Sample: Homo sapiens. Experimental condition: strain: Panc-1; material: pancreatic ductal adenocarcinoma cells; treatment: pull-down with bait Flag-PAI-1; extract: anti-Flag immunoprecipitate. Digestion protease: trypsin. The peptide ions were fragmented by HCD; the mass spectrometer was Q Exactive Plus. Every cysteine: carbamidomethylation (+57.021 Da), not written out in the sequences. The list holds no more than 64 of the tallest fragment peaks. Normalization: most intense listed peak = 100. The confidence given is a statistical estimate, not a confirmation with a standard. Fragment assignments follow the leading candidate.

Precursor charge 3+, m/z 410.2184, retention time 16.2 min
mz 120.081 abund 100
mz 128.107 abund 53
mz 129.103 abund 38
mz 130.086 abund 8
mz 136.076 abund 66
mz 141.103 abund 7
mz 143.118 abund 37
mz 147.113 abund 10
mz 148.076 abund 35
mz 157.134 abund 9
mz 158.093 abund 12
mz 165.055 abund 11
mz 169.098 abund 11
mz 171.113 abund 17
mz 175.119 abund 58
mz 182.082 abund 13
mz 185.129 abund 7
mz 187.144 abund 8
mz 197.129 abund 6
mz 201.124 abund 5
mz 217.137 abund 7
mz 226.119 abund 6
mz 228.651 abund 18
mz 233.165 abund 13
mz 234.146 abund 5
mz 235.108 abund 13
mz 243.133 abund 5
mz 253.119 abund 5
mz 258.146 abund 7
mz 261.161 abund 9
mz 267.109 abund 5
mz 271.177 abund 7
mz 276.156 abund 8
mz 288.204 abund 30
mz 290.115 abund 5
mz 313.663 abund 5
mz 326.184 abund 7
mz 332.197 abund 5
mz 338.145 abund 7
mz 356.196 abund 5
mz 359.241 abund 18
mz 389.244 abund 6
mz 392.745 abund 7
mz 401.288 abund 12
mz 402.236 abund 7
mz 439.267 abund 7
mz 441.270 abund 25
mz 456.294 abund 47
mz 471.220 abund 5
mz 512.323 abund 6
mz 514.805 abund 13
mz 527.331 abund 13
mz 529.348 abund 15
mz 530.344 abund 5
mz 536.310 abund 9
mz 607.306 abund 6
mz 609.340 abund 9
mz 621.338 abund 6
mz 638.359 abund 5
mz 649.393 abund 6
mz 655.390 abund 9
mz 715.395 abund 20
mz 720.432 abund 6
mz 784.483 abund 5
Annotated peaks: 175.119: y1 | 128.107: a1 | 456.294: y4 | 288.204: y2 | 715.395: y7 | 359.241: y3 | 228.651: y4^2 | 527.331: y5 | 158.093: y1-NH3 | 271.177: y2-NH3 | 439.267: y4-NH3 | 471.220: b9^2 | 253.119: b2-H2O | 243.133: a2
Top hit: [+42.0106]-IDDKGMAPALR - highly likely
Chemical formula: C52H89N15O17S | Theoretical neutral mass: 1227.6282 Da | Precursor error: +4.2 ppm | Protein match: Plasminogen activator inhibitor 1 (SERPINE1, P05121) | Position in protein: 89-99 | Taxon: Homo sapiens | Measured neutral mass: 1227.633 Da | Order taken from the database: I1-K4, G5-M6